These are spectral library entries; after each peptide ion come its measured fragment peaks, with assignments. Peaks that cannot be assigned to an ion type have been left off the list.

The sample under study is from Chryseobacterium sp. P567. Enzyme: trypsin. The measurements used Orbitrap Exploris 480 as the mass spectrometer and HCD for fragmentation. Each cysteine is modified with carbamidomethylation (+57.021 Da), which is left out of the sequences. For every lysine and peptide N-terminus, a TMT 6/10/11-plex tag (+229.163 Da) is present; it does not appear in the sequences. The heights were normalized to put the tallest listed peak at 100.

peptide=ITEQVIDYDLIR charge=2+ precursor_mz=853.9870
#1 136.0755 / 38 imm(Y)
#2 158.0924 / 6 y1-NH3+
#3 175.1188 / 50 y1+
#4 230.1699 / 100 whole tag
#5 271.1763 / 7 y2-NH3+
#6 288.2028 / 6 y2+
#7 315.2591 / 24 a1+
#8 343.2539 / 30 b1+
#9 401.2870 / 41 y3+
#10 444.3018 / 11 b2+
#11 573.3450 / 16 b3+
#12 679.3760 / 43 y5+
#13 701.4015 / 22 b4+
#14 794.4009 / 6 y6+
#15 800.4697 / 23 b5+
#16 913.5536 / 6 b6+
#17 1028.5806 / 21 b7+
#18 1306.6766 / 10 b9+
#19 1364.6975 / 11 y11+
ID confidence: 0.90